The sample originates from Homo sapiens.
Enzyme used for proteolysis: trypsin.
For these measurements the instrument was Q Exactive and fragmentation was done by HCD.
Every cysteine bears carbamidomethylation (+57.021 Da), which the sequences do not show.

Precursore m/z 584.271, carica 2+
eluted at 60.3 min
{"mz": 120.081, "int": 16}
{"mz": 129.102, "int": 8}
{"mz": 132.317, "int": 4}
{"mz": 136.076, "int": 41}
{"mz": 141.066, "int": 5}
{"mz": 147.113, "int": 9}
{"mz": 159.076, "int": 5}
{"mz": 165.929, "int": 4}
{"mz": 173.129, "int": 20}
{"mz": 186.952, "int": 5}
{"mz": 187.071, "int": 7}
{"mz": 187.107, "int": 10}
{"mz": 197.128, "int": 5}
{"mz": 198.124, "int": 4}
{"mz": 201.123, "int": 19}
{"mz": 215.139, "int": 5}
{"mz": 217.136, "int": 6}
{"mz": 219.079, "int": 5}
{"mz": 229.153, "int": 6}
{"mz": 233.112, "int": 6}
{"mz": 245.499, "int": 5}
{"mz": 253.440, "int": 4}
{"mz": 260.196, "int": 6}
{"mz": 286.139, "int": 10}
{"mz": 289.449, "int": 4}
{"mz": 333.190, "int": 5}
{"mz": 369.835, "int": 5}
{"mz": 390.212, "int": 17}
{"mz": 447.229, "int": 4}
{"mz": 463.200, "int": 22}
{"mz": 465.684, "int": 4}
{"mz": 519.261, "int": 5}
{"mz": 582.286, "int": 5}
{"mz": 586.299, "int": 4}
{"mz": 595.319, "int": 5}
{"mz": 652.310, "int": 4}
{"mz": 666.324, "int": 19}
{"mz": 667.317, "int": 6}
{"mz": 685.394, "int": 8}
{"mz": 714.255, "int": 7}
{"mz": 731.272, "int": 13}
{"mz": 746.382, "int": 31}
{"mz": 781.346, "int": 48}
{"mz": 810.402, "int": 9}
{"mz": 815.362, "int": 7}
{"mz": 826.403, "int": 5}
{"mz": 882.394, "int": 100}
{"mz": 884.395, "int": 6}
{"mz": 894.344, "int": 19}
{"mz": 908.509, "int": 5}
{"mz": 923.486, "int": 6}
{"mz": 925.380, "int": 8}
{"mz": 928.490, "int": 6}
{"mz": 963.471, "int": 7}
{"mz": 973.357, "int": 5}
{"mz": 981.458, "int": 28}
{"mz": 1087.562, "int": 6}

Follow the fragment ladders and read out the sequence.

The precursor appears at m/z 584.271 with charge 2+; its neutral mass is 1166.527 Da.

With water plus a proton (19.018) as the starting point, the y ladder from the C-terminus reads:
y1 147.113: +128.095 = K
y2 333.190: +186.077 = W
y3 390.212: +57.022 = G
y4 519.261: +129.049 = E
y5 666.324: +147.063 = F
y6 781.346: +115.022 = D
y7 882.394: +101.048 = T
y8 981.458: +99.064 = V
MH+ minus the last y ion: 186.08 = possibly W, or A + D, or E + G (order not shown)

The b series goes from the N-terminus, and its starting value is a proton (1.007):
b? 187.071: +186.064 = possibly W, or A + D, or E + G (order not shown)
b? 286.139: +99.068 = V

From these steps alone: [186.064 Da]VTDFEGWK.

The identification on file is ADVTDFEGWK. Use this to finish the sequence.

Gap 186.064 -> AD (186.064)
Its calculated mass is 1166.524 Da, and the precursor gives 1166.527.

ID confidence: 99%
Fragment ions:
147.113 y1
333.190 y2
390.212 y3
519.261 y4
666.324 y5
781.346 y6
882.394 y7
981.458 y8
187.071 b2
286.139 b3
129.102 y1-H2O
963.471 y8-H2O
159.076 a2
173.129 internal VT-CO
201.123 internal VT
120.081 immonium F